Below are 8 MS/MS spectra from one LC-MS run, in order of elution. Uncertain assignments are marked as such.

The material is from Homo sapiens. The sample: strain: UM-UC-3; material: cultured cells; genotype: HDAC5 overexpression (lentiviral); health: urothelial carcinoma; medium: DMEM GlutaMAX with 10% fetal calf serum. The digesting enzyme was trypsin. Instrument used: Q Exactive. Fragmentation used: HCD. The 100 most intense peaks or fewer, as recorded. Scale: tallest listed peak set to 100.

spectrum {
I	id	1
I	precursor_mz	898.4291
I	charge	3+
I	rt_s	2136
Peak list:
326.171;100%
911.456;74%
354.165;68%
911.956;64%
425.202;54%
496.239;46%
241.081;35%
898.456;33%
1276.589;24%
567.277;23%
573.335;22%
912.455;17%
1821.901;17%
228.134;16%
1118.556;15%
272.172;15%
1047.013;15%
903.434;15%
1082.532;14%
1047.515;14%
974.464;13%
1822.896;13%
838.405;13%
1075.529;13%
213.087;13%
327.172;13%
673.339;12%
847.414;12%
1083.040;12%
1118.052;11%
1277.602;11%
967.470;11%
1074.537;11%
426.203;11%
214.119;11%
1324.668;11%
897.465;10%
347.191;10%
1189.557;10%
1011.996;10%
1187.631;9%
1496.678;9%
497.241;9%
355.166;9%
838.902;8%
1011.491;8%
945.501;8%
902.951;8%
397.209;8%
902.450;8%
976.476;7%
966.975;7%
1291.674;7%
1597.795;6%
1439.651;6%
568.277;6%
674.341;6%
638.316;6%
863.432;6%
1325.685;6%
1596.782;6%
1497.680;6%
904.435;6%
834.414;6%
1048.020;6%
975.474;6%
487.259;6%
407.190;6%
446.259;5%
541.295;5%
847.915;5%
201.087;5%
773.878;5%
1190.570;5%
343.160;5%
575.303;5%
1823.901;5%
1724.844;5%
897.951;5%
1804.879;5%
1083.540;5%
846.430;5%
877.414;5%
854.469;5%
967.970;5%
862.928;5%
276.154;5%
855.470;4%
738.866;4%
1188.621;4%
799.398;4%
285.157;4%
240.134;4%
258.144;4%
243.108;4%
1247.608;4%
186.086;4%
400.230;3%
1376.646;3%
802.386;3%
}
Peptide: PSTGSRYQPLASTASDNDFVTPEPR (0.20) or TIC[Carbamidomethyl]HYIVEAGASLMKTDQQGDTPR as its M+2 isotope (0.15)
Observed mass: 2692.265 Da
Assigned peaks (first sequence): 272.172: y2; 1074.537: y9; 1189.557: y10; 1276.589: y11; 343.160: b4; 877.414: b8; 974.464: b9; 258.144: a3; 975.474: b9+i; 976.476: b9+2i; 1190.570: y10+i; 1277.602: y11+i

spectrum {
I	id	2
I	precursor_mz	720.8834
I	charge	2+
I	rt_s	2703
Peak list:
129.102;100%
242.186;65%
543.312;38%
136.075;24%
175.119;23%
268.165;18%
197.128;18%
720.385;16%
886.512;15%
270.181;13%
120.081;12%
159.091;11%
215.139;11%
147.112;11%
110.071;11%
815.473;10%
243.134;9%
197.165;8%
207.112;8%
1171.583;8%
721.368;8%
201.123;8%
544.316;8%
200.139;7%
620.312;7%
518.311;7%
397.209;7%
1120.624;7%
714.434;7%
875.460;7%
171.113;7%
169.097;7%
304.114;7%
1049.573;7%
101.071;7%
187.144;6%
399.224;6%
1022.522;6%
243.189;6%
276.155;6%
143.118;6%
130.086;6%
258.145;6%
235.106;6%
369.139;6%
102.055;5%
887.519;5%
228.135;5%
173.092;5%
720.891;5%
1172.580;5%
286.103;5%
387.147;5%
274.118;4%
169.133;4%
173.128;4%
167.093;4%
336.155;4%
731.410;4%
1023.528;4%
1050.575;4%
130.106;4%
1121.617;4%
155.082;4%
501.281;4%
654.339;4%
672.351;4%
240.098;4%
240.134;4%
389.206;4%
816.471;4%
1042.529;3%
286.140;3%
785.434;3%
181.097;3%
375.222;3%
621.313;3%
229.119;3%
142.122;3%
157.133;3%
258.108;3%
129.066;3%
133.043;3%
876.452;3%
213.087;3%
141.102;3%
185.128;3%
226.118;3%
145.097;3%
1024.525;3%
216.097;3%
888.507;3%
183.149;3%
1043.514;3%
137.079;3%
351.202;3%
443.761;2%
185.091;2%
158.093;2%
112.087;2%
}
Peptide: [Carbamidomethyl]-VIEEQLEPAVEK (0.75)
Observed mass: 1439.752 Da
Assigned peaks: 147.112: y1; 276.155: y2; 375.222: y3; 543.312: y5; 672.351: y6; 785.434: y7; 1042.529: y9; 1171.583: y10; 270.181: b2; 399.224: b3; 130.086: y1-NH3; 258.145: y2-H2O; 654.339: y6-H2O; 129.102: a1; 242.186: a2; 268.165: int PAV; 369.139: int EEQ-H2O; 387.147: int EEQ; 397.209: int EPAV; 101.071: immonium Q; 102.055: immonium E; 130.106: a1+i; 243.189: a2+i; 544.316: y5+i; 1172.580: y10+i

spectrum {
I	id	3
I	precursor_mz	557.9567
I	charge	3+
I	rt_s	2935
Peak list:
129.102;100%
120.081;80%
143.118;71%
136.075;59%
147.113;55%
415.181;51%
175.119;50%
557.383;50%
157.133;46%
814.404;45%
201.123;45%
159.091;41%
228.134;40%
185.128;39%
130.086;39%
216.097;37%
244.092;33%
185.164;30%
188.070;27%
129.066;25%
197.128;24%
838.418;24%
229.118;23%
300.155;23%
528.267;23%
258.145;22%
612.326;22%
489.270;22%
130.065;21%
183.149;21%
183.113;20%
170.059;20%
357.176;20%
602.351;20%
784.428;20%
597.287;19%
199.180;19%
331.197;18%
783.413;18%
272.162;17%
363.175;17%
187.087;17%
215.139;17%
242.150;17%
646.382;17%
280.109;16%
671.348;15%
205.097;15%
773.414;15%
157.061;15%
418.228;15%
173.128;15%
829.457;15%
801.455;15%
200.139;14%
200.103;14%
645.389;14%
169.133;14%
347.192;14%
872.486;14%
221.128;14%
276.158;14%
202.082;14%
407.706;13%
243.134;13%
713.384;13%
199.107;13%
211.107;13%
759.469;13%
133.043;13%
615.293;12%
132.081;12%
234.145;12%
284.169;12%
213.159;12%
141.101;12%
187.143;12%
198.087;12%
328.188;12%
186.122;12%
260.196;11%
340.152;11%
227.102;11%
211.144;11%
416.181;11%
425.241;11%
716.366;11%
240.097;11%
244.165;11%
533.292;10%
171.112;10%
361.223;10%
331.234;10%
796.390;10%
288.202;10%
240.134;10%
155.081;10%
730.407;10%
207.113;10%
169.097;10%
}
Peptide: [Carbamidomethyl]-IEDLSQQAQLAAAEK (0.90)
Calculated monoisotopic mass: 1670.8475 Da | Protein: Nascent polypeptide-associated complex subunit alpha (NACA, Q13765) | Observed mass: 1670.848 Da
Assigned peaks: 147.113: y1; 276.158: y2; 347.192: y3; 418.228: y4; 489.270: y5; 602.351: y6; 730.407: y7; 801.455: y8; 171.112: b1; 300.155: b2; 415.181: b3; 528.267: b4; 615.293: b5; 129.102: y1-H2O; 130.086: y1-NH3; 258.145: y2-H2O; 713.384: y7-NH3; 784.428: y8-NH3; 597.287: b5-H2O; 143.118: a1; 272.162: a2; 416.181: b3+i

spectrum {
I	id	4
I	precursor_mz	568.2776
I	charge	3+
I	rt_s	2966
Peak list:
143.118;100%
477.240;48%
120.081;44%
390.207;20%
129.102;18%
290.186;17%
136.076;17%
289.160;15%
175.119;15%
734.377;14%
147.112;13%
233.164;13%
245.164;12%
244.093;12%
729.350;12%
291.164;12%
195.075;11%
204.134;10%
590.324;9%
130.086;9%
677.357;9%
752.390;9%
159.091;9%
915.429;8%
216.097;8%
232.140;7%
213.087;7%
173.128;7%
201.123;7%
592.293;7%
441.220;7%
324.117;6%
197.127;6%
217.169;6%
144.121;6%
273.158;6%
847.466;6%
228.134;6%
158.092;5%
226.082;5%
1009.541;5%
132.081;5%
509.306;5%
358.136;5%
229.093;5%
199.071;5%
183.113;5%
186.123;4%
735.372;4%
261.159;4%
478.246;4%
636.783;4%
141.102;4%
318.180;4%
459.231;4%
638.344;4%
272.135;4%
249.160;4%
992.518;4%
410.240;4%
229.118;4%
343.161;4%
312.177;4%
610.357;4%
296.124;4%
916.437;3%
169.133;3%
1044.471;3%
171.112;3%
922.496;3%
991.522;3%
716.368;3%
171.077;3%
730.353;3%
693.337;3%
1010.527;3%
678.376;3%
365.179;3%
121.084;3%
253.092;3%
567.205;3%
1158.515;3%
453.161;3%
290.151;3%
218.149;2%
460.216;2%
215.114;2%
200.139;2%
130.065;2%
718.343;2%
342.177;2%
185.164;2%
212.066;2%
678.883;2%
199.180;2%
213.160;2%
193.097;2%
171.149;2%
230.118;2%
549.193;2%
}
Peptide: [Carbamidomethyl]-IFINNEWHDSVSGK (0.85)
Calculated monoisotopic mass: 1701.8111 Da | Protein: Aldehyde dehydrogenase 1A1 (ALDH1A1, P00352) | Observed mass: 1701.811 Da
Assigned peaks: 147.112: y1; 204.134: y2; 291.164: y3; 592.293: y6; 729.350: y7; 365.179: y7(2+); 915.429: y8; 1044.471: y9; 1158.515: y10; 636.783: y11(2+); 171.112: b1; 318.180: b2; 129.102: y1-H2O; 130.086: y1-NH3; 186.123: y2-H2O; 273.158: y3-H2O; 143.118: a1; 290.186: a2; 342.177: int INN; 358.136: int NNE; 120.081: immonium F; 159.091: immonium W; 121.084: immonium F+i; 144.121: a1+i; 730.353: y7+i; 916.437: y8+i

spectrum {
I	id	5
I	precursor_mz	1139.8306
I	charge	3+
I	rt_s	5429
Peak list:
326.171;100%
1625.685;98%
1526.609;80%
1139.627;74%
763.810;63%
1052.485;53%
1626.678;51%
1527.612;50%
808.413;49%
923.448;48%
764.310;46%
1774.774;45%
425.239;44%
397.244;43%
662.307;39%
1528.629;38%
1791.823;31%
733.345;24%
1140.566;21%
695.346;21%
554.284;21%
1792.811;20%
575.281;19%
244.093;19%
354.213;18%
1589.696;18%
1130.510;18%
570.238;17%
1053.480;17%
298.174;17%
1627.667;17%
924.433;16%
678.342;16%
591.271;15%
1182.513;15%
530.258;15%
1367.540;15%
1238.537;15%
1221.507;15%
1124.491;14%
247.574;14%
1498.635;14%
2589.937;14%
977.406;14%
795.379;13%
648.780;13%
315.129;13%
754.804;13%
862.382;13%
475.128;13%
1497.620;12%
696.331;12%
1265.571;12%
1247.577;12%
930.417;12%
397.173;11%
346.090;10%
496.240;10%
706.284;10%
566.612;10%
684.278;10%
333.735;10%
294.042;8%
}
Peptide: APK[Carboxymethyl]PEDIDEEDDDVPDLVENFDEASKNEAN (0.35)
Observed mass: 3416.470 Da
Assigned peaks: 575.281: y5; 662.307: y6; 733.345: y7; 862.382: y8; 977.406: y9; 1124.491: y10; 1238.537: y11; 684.278: y12(2+); 1791.823: y16; 696.331: b6; 924.433: b8; 1182.513: b10; 315.129: y3-H2O; 1221.507: y11-NH3; 1774.774: y16-NH3; 326.171: int PDL; 346.090: int DDD; 425.239: int VPDL; 475.128: int EDDD; 554.284: int PDLVE; 570.238: int PEDID

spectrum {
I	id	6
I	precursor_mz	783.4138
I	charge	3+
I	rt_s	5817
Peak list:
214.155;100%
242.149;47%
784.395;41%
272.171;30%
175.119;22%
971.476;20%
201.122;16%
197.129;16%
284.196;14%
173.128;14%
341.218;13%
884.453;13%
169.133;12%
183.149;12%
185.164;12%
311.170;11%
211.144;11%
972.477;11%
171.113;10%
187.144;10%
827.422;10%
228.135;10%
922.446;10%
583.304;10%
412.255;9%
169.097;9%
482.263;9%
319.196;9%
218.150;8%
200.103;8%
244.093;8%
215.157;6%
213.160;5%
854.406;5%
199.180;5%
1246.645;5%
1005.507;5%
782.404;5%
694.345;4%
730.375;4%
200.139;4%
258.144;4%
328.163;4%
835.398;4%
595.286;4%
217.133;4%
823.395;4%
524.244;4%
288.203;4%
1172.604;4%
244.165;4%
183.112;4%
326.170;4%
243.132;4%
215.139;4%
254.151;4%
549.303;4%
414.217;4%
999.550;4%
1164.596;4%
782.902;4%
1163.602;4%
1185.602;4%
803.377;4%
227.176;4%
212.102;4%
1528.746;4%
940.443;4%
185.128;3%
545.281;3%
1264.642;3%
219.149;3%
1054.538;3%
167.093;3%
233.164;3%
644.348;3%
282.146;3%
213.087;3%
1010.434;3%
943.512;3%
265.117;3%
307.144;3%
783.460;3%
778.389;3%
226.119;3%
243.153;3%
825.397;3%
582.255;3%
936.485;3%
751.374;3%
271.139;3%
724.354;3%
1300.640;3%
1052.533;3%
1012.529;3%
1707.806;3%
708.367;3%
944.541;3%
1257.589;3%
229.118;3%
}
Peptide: [Carbamidomethyl]-ALVAIGTHDLDTLSGPFTYTAK (0.75)
Observed mass: 2347.220 Da
Assigned peaks: 218.150: y2; 319.196: y3; 482.263: y4; 583.304: y5; 730.375: y6; 827.422: y7; 414.217: y7(2+); 884.453: y8; 971.476: y9; 1185.602: y11; 1300.640: y12; 1528.746: y14; 242.149: b2; 341.218: b3; 412.255: b4; 1163.602: b11; 1264.642: b12; 200.139: y2-H2O; 201.122: y2-NH3; 1246.645: b12-H2O; 214.155: a2; 258.144: int LSG; 284.196: int LVA; 215.157: a2+i; 243.153: b2+i; 972.477: y9+i; 1164.596: b11+i

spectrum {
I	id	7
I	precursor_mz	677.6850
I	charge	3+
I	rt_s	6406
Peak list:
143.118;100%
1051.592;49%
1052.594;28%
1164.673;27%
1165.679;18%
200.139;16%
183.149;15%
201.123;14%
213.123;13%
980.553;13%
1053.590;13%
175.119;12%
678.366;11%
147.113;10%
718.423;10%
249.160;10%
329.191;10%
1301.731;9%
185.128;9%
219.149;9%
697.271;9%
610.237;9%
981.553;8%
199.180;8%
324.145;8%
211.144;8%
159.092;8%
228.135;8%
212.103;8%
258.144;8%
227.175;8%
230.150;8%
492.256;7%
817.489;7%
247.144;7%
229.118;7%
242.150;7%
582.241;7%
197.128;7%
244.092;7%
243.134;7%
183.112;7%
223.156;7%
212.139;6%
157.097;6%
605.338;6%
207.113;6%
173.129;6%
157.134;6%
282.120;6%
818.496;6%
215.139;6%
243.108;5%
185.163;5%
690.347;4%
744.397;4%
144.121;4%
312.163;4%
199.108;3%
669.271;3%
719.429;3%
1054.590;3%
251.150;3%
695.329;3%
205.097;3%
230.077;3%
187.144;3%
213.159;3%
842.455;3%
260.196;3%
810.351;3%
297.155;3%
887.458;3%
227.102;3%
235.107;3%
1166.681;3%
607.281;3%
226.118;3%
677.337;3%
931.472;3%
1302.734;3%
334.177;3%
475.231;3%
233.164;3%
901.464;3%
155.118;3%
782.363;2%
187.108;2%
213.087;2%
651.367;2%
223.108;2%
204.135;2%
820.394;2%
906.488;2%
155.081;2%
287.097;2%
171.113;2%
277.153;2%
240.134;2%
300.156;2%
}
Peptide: [Carbamidomethyl]-LSGGGDWHIAYVLLYGPR (0.55) or LSGGGD[Carbamidomethyl]WHIAYVLLYGPR (0.05)
Observed mass: 2030.033 Da
Assigned peaks (first sequence): 175.119: y1; 329.191: y3; 492.256: y4; 605.338: y5; 718.423: y6; 817.489: y7; 980.553: y8; 1051.592: y9; 1164.673: y10; 1301.731: y11; 651.367: y11(2+); 887.458: y16(2+); 171.113: b1; 258.144: b2; 312.163: y3-NH3; 475.231: y4-NH3; 240.134: b2-H2O; 297.155: b3-H2O; 143.118: a1; 230.150: a2; 155.081: int GP; 157.134: int IA-CO; 185.128: int IA; 185.163: int VL-CO; 199.180: int LL-CO; 207.113: int AY-CO; 213.159: int VL; 223.156: int HI-CO; 227.175: int LL; 230.077: int GGD; 235.107: int AY; 249.160: int LY-CO; 251.150: int HI; 277.153: int LY; 287.097: int GGGD; 324.145: int WH; 334.177: int AYV; 159.092: immonium W; 144.121: a1+i; 719.429: y6+i; 818.496: y7+i; 981.553: y8+i; 1052.594: y9+i; 1053.590: y9+2i; 1054.590: y9+3i; 1165.679: y10+i; 1166.681: y10+2i; 1302.734: y11+i

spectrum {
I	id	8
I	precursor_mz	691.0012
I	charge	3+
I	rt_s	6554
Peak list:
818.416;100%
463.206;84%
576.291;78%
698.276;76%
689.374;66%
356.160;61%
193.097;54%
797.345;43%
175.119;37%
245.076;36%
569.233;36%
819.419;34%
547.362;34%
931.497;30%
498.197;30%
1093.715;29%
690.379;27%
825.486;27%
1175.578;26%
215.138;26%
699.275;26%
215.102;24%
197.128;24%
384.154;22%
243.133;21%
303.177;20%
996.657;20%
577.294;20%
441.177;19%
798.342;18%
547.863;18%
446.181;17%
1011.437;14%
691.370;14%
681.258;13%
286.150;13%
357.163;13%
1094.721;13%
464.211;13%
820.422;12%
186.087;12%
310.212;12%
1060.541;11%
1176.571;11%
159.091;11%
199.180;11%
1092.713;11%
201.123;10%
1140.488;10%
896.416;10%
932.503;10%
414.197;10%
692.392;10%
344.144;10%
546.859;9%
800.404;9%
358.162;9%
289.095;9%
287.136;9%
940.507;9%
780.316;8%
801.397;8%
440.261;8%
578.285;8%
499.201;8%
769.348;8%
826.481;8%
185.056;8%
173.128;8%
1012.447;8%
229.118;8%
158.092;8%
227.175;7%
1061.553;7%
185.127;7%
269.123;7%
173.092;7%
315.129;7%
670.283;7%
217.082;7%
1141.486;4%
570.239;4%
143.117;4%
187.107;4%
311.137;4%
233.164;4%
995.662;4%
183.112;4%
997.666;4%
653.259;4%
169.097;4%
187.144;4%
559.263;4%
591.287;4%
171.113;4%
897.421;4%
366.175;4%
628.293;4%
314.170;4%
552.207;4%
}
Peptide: [Carbamidomethyl]-YYGGAEVVDEIELLC[Carbamidomethyl]QR (0.75)
Observed mass: 2069.982 Da
Assigned peaks: 175.119: y1; 303.177: y2; 463.206: y3; 576.291: y4; 689.374: y5; 818.416: y6; 931.497: y7; 1060.541: y8; 1175.578: y9; 384.154: b2; 441.177: b3; 498.197: b4; 569.233: b5; 698.276: b6; 797.345: b7; 896.416: b8; 1011.437: b9; 1140.488: b10; 158.092: y1-NH3; 286.150: y2-NH3; 446.181: y3-NH3; 559.263: y4-NH3; 800.404: y6-H2O; 801.397: y6-NH3; 193.097: a1; 356.160: a2; 670.283: a6; 769.348: a7; 186.087: int GGA; 187.107: int VD-CO; 199.180: int LL-CO; 201.123: int EV-CO; 215.102: int VD; 215.138: int EI-CO; 217.082: int DE-CO; 227.175: int LL; 229.118: int EV; 243.133: int EI; 245.076: int DE; 289.095: int C[Carbamidomethyl]Q; 314.170: int VVD; 315.129: int GGAE; 344.144: int VDE; 358.162: int DEI; 357.163: a2+i; 464.211: y3+i; 499.201: b4+i; 570.239: b5+i; 577.294: y4+i; 690.379: y5+i; 699.275: b6+i; 798.342: b7+i; 819.419: y6+i; 820.422: y6+2i; 897.421: b8+i; 932.503: y7+i; 1012.447: b9+i; 1061.553: y8+i; 1141.486: b10+i; 1176.571: y9+i